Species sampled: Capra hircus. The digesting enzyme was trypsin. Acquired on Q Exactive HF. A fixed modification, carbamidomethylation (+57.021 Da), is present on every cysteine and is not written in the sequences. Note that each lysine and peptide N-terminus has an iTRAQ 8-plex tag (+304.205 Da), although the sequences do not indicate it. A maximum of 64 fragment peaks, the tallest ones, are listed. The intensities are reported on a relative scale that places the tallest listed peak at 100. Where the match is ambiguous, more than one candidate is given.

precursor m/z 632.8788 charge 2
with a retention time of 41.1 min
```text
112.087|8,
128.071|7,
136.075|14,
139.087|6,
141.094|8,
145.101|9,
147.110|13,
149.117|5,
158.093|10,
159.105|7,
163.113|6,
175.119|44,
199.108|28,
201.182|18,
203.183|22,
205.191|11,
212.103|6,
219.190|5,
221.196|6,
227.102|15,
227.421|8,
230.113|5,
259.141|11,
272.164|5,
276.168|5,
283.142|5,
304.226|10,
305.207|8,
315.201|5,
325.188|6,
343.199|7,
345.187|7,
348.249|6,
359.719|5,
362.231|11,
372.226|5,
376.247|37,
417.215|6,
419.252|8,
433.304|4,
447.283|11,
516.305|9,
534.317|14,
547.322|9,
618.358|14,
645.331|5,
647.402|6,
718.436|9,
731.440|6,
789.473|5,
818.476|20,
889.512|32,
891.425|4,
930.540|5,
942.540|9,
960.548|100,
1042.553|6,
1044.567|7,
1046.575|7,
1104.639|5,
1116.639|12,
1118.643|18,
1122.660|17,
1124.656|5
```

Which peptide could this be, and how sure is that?
1. AASIAASLTR, 0.99

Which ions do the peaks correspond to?
175.119  y1 +R
276.168  y2 +T
547.322  y5 +ASL
618.358  y6 +A
731.440  y7 +I
818.476  y8 +S
889.512  y9 +A
376.247  b1 +A
447.283  b2 +A
534.317  b3 +S
647.402  b4 +I
718.436  b5 +A
789.473  b6 +A
158.093  y1-NH3
259.141  y2-NH3
372.226  y3-NH3
516.305  b3-H2O
348.249  a1
212.103  AAS-H2O internal
230.113  AAS internal
343.199  ASIA internal
112.087  imm R-NH3